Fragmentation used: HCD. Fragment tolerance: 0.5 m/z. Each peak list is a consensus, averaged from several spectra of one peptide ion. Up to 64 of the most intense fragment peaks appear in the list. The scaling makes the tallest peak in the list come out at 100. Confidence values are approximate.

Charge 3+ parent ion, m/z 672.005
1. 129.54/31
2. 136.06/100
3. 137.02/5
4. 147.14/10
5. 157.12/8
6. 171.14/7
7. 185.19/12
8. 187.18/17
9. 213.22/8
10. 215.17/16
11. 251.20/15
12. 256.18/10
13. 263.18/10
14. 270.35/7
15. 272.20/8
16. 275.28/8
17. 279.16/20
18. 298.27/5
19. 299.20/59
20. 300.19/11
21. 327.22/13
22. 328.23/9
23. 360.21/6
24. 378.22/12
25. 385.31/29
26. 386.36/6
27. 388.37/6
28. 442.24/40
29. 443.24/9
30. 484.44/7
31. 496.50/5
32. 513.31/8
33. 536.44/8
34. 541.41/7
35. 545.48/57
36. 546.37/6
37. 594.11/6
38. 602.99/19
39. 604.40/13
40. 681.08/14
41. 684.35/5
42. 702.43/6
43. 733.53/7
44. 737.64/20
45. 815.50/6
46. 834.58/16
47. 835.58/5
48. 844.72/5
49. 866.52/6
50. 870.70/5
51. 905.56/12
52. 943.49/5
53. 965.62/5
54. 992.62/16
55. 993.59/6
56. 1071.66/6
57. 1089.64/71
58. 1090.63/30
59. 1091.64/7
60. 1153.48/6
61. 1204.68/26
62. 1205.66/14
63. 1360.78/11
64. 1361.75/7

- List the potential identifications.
  * YYDVLGVDPSATESEIKK, high

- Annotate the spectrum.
  136.06 imm(Y), 147.14 y1, 275.28 y2, 299.20 a2, 327.22 b2, 388.37 y3, 442.24 b3, 443.24 b3+i, 513.31 a4, 536.44 y10-H2O(2+), 541.41 b4, 545.48 y10(2+), 602.99 y11(2+), 604.40 y5, 681.08 y13(2+), 733.53 y6, 737.64 y14(2+), 834.58 y7, 844.72 y16(2+), 870.70 b16(2+), 905.56 y8, 992.62 y9, 993.59 y9+i, 1071.66 y10-H2O, 1089.64 y10, 1090.63 y10+i, 1204.68 y11, 1205.66 y11+i, 1360.78 y13, 1361.75 y13+i

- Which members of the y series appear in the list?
  y1, y2, y3, y5, y6, y7, y8, y9, y10, y11, y13, y14 and y16.

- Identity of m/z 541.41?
  That peak, m/z 541.41, is b4: the first 4 residues (YYDV), charge 1+.